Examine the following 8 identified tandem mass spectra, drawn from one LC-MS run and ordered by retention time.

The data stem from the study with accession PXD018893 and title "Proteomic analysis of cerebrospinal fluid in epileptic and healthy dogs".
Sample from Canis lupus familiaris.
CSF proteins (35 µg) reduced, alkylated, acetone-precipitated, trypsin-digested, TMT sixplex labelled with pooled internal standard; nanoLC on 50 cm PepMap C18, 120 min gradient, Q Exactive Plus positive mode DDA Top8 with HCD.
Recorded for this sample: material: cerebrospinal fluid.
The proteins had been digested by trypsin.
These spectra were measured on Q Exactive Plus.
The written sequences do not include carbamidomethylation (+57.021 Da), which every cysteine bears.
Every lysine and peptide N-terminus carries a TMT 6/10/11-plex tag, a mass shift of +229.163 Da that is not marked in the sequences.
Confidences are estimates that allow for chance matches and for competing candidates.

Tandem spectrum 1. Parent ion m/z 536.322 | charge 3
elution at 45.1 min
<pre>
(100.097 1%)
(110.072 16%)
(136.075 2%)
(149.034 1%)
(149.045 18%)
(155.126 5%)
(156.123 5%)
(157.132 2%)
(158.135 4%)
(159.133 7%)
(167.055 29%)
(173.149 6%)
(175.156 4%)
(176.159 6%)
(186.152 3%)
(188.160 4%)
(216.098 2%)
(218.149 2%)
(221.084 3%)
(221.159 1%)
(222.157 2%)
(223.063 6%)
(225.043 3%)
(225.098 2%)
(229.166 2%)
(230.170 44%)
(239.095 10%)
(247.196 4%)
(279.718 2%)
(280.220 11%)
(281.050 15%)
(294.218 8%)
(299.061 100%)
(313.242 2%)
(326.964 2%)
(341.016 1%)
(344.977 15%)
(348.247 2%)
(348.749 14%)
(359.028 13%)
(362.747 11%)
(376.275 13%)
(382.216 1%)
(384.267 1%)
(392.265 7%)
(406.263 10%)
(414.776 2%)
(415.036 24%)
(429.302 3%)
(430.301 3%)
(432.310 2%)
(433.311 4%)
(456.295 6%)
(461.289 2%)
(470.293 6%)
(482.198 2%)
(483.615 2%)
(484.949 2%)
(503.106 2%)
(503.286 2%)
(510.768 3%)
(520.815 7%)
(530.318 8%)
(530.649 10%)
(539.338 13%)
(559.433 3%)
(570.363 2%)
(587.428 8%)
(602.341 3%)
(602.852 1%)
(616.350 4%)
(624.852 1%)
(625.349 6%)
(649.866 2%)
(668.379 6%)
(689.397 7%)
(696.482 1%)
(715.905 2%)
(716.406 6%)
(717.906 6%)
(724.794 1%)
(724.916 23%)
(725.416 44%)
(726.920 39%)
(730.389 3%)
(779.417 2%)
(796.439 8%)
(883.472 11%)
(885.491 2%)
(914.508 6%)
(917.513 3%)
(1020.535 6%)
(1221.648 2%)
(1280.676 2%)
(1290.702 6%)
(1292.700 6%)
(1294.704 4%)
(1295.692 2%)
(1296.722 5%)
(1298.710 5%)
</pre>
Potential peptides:
1) KHSQEYK	99%
Modifications: only the fixed ones; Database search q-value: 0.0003; Order not shown by the fragments: none
Annotated peaks:
y1 376.275
y2 539.338
y3 668.379
y4 796.439
y5 883.472
y6 1020.535
y6^2 510.768
b1 587.428
b1^2 294.218
b2^2 362.747
b3^2 406.263
b4^2 470.293
b6^2 616.350
y4-NH3 779.417
b4-H2O^2 461.289
a1 559.433
precursor-H2O^3 530.318
precursor-NH3^3 530.649
internal HSQE 482.198
imm. H 110.072
imm. Y 136.075
intact tag 230.170

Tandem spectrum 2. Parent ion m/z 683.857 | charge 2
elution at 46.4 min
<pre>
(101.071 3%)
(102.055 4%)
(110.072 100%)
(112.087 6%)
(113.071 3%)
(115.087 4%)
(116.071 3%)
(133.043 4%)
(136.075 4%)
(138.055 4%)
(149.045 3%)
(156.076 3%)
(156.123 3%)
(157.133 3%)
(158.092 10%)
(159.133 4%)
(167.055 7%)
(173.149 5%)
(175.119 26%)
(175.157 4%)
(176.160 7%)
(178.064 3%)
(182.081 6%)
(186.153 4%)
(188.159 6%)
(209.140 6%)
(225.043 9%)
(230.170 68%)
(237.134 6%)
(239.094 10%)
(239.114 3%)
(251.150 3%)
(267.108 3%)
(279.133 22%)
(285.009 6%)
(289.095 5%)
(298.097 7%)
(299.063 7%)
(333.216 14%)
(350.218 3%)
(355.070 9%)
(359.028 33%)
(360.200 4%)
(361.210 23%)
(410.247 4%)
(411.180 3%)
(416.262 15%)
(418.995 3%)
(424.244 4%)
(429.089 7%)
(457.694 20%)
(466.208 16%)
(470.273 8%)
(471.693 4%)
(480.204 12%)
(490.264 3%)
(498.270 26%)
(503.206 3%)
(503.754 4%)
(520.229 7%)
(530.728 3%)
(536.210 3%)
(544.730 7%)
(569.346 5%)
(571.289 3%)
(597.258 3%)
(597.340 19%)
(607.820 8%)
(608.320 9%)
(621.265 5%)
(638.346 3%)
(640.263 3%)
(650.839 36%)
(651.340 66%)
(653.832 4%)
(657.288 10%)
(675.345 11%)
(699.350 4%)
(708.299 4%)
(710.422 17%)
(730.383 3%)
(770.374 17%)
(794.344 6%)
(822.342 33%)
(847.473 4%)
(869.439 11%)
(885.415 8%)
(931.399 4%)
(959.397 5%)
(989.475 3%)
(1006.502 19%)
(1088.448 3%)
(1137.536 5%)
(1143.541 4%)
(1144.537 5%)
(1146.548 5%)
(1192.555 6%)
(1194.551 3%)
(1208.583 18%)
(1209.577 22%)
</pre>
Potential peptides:
1) MHVLHCQGR	99%
Modifications: only the fixed ones; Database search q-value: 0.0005; Order not shown by the fragments: Q7-G8
Annotated peaks:
y1 175.119
y3 360.200
y4 520.229
y5 657.288
y6 770.374
y7 869.439
y8 1006.502
y8^2 503.754
b1 361.210
b2 498.270
b3 597.340
b4 710.422
b5 847.473
b5^2 424.244
y1-NH3 158.092
y4-NH3 503.206
y5-NH3 640.263
y8-NH3 989.475
a1 333.216
a2 470.273
a3 569.346
precursor-NH3^2 675.345
internal HVL 350.218
internal LHC 411.180
imm. Q 101.071
imm. H 110.072
imm. R-NH3 112.087
imm. C(cam) 133.043
intact tag 230.170

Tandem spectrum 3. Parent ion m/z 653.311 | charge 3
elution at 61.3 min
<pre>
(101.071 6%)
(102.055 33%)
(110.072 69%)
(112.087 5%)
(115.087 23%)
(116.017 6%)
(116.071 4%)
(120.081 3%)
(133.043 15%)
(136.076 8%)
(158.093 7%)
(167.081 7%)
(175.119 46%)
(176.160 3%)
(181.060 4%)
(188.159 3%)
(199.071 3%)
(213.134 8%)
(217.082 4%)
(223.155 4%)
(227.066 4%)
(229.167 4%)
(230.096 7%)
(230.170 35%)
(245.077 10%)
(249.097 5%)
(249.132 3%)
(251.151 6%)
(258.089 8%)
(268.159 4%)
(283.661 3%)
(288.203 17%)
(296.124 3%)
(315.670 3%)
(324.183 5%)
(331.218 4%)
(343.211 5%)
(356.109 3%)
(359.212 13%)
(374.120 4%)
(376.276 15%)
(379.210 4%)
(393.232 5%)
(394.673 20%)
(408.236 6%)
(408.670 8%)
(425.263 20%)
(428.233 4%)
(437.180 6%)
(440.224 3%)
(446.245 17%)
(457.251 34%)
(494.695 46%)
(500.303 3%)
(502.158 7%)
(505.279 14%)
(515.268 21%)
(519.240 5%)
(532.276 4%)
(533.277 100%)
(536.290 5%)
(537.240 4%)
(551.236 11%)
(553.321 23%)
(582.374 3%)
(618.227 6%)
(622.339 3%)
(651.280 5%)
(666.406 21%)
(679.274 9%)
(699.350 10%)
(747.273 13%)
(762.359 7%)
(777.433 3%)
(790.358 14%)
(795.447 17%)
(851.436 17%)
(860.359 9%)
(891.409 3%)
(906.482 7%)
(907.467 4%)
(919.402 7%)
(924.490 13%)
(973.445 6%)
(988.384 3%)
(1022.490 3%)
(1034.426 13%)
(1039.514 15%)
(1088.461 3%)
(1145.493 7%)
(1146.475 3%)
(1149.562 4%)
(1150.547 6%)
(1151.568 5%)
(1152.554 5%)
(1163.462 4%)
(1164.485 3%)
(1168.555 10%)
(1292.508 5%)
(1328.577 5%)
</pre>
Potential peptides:
1) ESSPCEDEELQHLR	99%
Modifications: only the fixed ones; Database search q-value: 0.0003; Order not shown by the fragments: none
Annotated peaks:
y1 175.119
y2 288.203
y3 425.263
y3^2 213.134
y4 553.321
y5 666.406
y6 795.447
y7 924.490
y8 1039.514
y9 1168.555
y10 1328.577
b1 359.212
b2 446.245
b3 533.277
b5 790.358
b6 919.402
b7 1034.426
b8 1163.462
b9 1292.508
y1-NH3 158.093
y3-NH3 408.236
y4-NH3 536.290
y6-H2O 777.433
y7-H2O 906.482
y7-NH3 907.467
y8-NH3 1022.490
y9-H2O 1150.547
b2-H2O 428.233
b3-H2O 515.268
a1 331.218
a3 505.279
a5 762.359
a6 891.409
internal ED-CO 217.082
internal HL-CO 223.155
internal ED-H2O 227.066
internal PC-CO 230.096
internal ED 245.077
internal HL 251.151
internal PC 258.089
internal EDE-H2O 356.109
internal EDE 374.120
internal LQH 379.210
internal PCED 502.158
imm. Q 101.071
imm. E 102.055
imm. H 110.072
imm. R-NH3 112.087
imm. C(cam) 133.043
intact tag 230.170

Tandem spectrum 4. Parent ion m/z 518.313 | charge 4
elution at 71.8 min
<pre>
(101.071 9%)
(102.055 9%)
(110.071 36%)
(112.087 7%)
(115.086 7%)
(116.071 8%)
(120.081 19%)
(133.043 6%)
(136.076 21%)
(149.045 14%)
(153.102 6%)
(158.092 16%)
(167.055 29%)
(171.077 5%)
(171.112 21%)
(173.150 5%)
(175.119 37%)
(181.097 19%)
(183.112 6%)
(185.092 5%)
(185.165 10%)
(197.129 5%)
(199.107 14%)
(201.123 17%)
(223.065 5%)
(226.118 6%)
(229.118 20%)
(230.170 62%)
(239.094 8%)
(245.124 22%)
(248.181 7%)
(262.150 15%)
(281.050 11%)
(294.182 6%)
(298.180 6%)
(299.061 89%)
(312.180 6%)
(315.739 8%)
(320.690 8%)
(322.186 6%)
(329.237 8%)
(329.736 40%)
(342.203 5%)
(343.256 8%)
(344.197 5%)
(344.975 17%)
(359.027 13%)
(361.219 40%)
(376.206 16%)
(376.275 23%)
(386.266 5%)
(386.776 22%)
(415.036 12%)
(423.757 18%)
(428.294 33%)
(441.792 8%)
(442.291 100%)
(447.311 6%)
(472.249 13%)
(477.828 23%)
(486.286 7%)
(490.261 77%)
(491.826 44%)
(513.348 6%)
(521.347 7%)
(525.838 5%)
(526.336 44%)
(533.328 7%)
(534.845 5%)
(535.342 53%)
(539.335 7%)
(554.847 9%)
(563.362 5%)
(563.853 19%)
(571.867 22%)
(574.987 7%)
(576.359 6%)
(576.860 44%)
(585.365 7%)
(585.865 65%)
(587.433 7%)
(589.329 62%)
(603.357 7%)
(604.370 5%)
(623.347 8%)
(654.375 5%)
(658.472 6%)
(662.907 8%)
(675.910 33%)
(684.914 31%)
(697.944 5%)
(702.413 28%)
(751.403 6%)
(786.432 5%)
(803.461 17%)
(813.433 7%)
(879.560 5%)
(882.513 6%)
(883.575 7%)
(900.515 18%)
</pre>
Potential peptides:
1) KAPQVSTPTLVEVSR	99%
Modifications: only the fixed ones; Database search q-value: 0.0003; From protein: Albumin (ALB, P49822); Order not shown by the fragments: K1-A2, P3-Q4
Annotated peaks:
y1 175.119
y2 262.150
y3 361.219
y4 490.261
y5 589.329
y6 702.413
y7 803.461
y8 900.515
b2^2 329.736
b4 883.575
b4^2 442.291
b5^2 491.826
b6^2 535.342
b7^2 585.865
b9^2 684.914
y1-NH3 158.092
y2-NH3 245.124
y4-H2O 472.249
y7-NH3 786.432
b6-H2O^2 526.336
b7-H2O^2 576.860
b9-H2O^2 675.910
internal TP-CO 171.112
internal TP-H2O 181.097
internal TP 199.107
internal VE-CO 201.123
internal PQ 226.118
internal VE 229.118
internal LVE 342.203
imm. Q 101.071
imm. E 102.055
imm. R-NH3 112.087
intact tag 230.170

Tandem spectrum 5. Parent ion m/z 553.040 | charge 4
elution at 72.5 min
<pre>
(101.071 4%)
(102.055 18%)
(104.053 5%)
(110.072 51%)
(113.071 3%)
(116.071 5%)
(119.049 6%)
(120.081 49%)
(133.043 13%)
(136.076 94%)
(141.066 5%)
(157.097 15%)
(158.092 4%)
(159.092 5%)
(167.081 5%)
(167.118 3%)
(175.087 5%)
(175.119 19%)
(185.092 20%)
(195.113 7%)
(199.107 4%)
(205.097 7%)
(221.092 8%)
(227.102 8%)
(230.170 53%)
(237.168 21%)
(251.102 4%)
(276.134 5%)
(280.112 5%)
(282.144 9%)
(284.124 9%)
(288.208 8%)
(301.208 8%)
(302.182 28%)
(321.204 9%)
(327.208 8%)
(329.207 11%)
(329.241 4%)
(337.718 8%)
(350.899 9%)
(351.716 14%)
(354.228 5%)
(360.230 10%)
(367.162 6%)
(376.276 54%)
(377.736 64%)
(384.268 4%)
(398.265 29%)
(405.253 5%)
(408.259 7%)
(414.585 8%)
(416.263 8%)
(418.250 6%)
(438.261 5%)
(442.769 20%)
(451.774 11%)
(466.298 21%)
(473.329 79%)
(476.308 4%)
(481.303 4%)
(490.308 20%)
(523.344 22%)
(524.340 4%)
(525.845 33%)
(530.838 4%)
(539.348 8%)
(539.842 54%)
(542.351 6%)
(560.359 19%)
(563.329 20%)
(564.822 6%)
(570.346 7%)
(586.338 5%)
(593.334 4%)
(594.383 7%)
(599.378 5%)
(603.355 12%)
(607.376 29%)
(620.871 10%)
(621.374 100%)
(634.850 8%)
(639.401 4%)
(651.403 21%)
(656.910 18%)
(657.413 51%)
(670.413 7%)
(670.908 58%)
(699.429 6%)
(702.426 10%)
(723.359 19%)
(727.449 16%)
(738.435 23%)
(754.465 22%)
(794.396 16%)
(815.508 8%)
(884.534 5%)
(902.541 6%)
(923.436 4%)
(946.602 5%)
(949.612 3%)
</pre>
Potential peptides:
1) VHHVLSPEGTEACFQLR	99%
Modifications: only the fixed ones; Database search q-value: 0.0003; From protein: Alpha-1-B glycoprotein (A1BG, A0A8I3MIF9); Order not shown by the fragments: P7-E8, Q15-L16
Annotated peaks:
y1 175.119
y3 416.263
y4 563.329
y5 723.359
y6 794.396
y7 923.436
b1 329.241
b2 466.298
b3 603.355
b3^2 302.182
b4 702.426
b4^2 351.716
b5 815.508
b5^2 408.259
b6 902.541
b6^2 451.774
b8^2 564.822
b9^2 593.334
y1-NH3 158.092
b6-H2O 884.534
b6-H2O^2 442.769
b10-H2O^2 634.850
internal PEG 284.124
imm. Q 101.071
imm. E 102.055
imm. H 110.072
imm. F 120.081
imm. C(cam) 133.043
intact tag 230.170

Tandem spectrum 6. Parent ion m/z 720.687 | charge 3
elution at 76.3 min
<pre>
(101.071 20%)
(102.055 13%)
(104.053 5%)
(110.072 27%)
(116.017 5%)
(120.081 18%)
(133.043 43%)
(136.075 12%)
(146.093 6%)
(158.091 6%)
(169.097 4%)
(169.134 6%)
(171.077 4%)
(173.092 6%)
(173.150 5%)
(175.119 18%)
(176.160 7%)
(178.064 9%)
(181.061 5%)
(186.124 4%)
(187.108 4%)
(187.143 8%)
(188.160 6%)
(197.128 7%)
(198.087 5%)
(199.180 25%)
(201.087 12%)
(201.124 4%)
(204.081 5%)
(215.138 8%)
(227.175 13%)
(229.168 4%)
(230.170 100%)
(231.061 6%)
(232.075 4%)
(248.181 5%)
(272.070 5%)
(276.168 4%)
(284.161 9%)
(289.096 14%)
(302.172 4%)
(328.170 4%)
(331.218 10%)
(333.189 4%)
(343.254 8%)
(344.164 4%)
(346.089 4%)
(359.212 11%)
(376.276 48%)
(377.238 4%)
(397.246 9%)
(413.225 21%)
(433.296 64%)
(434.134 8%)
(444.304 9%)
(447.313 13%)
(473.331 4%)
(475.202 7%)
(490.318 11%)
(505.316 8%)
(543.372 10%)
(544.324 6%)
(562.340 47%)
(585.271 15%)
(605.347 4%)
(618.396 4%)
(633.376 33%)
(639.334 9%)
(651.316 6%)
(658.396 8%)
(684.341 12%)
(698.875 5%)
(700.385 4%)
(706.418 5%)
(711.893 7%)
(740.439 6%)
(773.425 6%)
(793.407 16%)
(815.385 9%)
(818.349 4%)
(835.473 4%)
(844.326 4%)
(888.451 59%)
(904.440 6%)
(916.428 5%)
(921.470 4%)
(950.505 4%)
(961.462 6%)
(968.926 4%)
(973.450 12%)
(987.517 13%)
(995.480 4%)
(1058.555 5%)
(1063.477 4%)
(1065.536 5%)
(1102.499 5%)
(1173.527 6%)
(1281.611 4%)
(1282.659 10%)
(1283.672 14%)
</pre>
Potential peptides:
1) LTVDDDVAEGTMVGDHTR	99%
Modifications: only the fixed ones; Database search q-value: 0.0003; From protein: Neurexin 3 (NRXN3, A0A8C0T2T4); Order not shown by the fragments: G14-D15
Annotated peaks:
y1 175.119
y2 276.168
y3 413.225
y5 585.271
y6 684.341
y7 815.385
y8 916.428
y9 973.450
y10 1102.499
y11 1173.527
b1 343.254
b2 444.304
b3 543.372
b4 658.396
b5 773.425
b6 888.451
b7 987.517
b8 1058.555
y1-NH3 158.091
internal DDD 346.089
imm. E 102.055
imm. M 104.053
imm. H 110.072
intact tag 230.170

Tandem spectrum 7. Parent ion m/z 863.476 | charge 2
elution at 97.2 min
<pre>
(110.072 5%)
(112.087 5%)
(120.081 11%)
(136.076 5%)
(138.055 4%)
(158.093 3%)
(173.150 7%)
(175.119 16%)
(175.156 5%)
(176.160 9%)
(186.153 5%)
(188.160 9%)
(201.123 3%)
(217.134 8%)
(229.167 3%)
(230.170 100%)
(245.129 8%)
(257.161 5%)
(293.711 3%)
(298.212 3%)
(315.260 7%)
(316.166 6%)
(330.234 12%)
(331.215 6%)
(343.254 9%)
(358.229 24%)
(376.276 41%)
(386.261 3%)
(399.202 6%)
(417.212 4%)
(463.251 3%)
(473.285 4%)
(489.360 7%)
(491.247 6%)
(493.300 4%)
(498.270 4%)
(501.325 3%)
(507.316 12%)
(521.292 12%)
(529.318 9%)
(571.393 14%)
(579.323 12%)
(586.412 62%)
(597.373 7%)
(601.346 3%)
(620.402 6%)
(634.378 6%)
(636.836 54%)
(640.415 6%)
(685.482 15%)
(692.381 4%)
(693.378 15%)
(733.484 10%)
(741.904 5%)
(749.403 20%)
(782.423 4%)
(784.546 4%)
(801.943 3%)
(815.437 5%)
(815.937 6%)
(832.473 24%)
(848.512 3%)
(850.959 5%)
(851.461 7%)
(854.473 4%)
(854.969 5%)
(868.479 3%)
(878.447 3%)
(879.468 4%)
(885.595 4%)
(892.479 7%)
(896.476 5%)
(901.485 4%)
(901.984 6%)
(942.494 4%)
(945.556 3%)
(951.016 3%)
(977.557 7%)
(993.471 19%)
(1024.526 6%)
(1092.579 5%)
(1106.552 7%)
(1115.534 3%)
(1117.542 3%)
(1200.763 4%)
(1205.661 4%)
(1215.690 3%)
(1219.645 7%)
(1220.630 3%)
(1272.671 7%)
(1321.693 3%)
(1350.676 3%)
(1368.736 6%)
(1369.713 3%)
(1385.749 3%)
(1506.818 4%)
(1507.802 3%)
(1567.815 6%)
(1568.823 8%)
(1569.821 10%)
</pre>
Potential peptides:
1) QYLDEDLLMK	99%
Modifications: only the fixed ones; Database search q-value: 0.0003; From protein: Secretogranin-2 (SCG2, A0A8I3NTU0); Order not shown by the fragments: none
Annotated peaks:
y1 376.276
y2 507.316
y3 620.402
y4 733.484
y5 848.512
y6 977.557
y7 1092.579
y8 1205.661
y9 1368.736
b1 358.229
b2 521.292
b3 634.378
b4 749.403
b5 878.447
b6 993.471
b7 1106.552
b8 1219.645
b9 1350.676
a1 330.234
a2 493.300
precursor-H2O^2 854.473
precursor-NH3^2 854.969
imm. Y 136.076
intact tag 230.170
Apparently also in the isolation window: TCPKPDDIPFATVVPLK, charge 3, m/z 862.50; its peaks: y2 489.360, b2 491.247, y3 586.412, y4 685.482, y5 784.546, y6 885.595, b4 945.556, b7 1272.671, b8 1385.749

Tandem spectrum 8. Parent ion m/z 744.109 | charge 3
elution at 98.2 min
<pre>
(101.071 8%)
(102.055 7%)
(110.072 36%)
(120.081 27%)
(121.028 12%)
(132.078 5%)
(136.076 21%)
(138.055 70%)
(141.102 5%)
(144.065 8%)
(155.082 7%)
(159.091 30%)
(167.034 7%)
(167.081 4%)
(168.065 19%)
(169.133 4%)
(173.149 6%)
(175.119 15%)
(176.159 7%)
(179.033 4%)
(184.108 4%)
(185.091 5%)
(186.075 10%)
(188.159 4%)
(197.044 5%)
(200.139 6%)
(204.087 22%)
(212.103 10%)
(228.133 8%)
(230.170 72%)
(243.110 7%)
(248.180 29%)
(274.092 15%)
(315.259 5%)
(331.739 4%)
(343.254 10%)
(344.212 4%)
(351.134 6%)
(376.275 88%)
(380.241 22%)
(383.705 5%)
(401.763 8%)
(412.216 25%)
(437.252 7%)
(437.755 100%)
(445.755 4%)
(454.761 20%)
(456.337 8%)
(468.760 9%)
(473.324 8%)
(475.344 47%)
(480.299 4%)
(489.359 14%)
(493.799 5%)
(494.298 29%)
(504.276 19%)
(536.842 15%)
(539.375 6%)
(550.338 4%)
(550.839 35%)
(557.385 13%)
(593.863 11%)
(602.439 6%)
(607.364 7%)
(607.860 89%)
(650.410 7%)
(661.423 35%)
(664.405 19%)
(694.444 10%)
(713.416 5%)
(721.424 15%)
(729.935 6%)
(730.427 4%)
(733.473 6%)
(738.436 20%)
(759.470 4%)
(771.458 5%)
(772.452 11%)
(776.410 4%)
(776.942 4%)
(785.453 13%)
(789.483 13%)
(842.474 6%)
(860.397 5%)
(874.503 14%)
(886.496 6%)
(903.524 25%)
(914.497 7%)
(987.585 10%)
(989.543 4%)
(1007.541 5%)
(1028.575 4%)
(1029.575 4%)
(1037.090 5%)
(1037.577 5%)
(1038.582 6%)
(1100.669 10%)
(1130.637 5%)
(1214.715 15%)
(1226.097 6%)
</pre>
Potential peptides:
1) KGDDLLNINQWVK	99%
Modifications: only the fixed ones; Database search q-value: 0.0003; Order not shown by the fragments: K1-D3
Annotated peaks:
y1 376.275
y2 475.344
y3 661.423
y4 789.483
y5 903.524
b3 759.470
b3^2 380.241
b4 874.503
b4^2 437.755
b5 987.585
b5^2 494.298
b6 1100.669
b6^2 550.839
b7 1214.715
b7^2 607.860
b8^2 664.405
b9^2 721.424
b10^2 785.453
y4-NH3 772.452
y5-NH3 886.496
b10-NH3^2 776.942
precursor-NH3^3 738.436
internal LN-CO 200.139
internal LN 228.133
internal NQ 243.110
imm. Q 101.071
imm. W 159.091
intact tag 230.170